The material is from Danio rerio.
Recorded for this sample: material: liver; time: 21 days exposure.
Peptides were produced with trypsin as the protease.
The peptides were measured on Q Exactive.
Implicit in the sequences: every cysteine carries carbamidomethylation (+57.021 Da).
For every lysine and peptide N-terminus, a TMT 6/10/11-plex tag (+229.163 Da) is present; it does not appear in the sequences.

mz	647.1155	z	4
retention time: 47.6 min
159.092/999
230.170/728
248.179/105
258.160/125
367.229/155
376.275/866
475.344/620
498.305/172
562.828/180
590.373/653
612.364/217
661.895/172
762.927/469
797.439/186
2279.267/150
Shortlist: {"HVGKDEVVSDSVWVDVK": 0.99}
Chemical formula: C108[13C]12H192N25[15N]3O34 | Matched intensity: 93% | Bond coverage: 9 of 16 | Measured neutral mass: 2584.433 Da | Peptide ends: one end was not made by the enzyme
Fragment assignments: 376.275 y1, 475.344 y2, 590.373 y3, 367.229 b1, 498.305 b5++, 562.828 b6++, 612.364 b7++, 661.895 b8++, 762.927 b10++, 797.439 b11-H2O++, 159.092 imm W, 230.170 cleaved tag